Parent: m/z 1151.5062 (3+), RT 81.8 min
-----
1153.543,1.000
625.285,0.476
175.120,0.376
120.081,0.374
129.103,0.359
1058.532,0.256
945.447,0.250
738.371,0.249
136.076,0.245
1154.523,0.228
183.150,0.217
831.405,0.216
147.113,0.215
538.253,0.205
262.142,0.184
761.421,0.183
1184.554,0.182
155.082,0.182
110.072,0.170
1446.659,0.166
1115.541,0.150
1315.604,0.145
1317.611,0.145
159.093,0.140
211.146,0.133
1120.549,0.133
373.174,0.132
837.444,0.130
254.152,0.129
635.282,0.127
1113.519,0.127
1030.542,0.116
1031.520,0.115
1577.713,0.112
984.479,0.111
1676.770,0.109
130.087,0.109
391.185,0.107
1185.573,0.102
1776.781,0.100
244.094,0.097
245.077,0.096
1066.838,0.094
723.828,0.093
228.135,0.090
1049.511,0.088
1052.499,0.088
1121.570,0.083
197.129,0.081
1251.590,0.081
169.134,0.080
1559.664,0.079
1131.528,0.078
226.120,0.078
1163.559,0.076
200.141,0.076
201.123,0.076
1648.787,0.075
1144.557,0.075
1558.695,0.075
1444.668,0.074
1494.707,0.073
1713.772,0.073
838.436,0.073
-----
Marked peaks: 120.081 (imm. F); 129.103 (y1-18); 130.087 (y1-17); 147.113 (y1); 169.134 (int(PV-28)); 197.129 (int(PV)); 200.141 (int(NI-28)); 201.123 (int(LS)); 228.135 (int(NI)); 244.094 (int(NE)); 245.077 (int(DE)); 262.142 (y2); 373.174 (y3-18); 391.185 (y3); 538.253 (y4); 625.285 (y5); 635.282 (b5); 723.828 (b13^2+); 738.371 (y6); 831.405 (b7); 837.444 (y7); 945.447 (b8); 984.479 (y8); 1030.542 (a9); 1058.532 (b9); 1113.519 (y9); 1184.554 (y10); 1185.573 (b11-17); 1315.604 (y11); 1317.611 (b12); 1446.659 (b13); 1558.695 (y13); 1577.713 (b14); 1676.770 (b15)
Likeliest peptide: SDFREPVNIGSDEMVSMNEMAEM[+15.9949]VLSFEDK - 99%
PTMs: oxidation on M23 | Theoretical neutral mass: 3451.4928 Da | Mass error: +1.2 ppm | Matched intensity: 54% | Cleavages seen: 20 of 29 | Precursor neutral mass: 3451.497 Da | Order taken from the database: S1-E5, P6-V7, G10-D12, S16-M17, N18-E19

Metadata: Digestion protease: trypsin. Peptide fragmentation: HCD.